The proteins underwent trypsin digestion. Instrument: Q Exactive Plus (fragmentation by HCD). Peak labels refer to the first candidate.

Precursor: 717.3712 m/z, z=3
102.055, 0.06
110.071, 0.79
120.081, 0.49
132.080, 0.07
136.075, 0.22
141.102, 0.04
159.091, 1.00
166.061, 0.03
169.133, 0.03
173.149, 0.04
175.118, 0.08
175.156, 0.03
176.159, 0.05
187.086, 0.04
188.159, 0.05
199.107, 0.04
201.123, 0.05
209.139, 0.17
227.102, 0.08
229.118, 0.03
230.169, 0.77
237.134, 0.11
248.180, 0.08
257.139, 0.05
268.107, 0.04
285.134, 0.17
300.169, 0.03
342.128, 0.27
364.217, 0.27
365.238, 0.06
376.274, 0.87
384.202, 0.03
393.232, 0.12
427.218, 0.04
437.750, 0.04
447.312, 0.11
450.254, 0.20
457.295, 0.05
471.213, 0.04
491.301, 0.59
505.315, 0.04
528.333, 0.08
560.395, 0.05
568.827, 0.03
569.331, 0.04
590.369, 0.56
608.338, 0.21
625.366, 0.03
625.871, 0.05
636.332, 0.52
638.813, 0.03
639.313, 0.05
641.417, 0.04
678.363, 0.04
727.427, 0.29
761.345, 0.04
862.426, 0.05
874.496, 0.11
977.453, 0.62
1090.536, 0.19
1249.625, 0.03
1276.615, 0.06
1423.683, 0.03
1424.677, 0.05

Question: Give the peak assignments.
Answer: {"102.055": "immonium E", "110.071": "immonium H", "120.081": "immonium F", "136.075": "immonium Y", "159.091": "immonium W", "199.107": "int PE-CO", "201.123": "int DI-CO", "209.139": "int HV-CO", "227.102": "int PE", "229.118": "int DI", "230.169": "cleaved tag", "237.134": "int HV", "257.139": "int FH-CO", "285.134": "int FH", "300.169": "int IW", "342.128": "int PED", "364.217": "y4²⁺", "365.238": "a1", "376.274": "y1", "384.202": "int FHV", "393.232": "b1", "437.750": "y5²⁺", "450.254": "b2", "471.213": "int WFH", "491.301": "y2", "590.369": "y3", "608.338": "a3", "636.332": "b3", "727.427": "y4", "862.426": "b5", "874.496": "y5", "977.453": "b6", "1090.536": "b7", "1276.615": "b8", "1423.683": "b9", "1424.677": "b9+i"}

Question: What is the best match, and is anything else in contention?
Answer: [TMT6plex]-YGWPEDIWFHVDK[TMT6plex]
Probability: 99%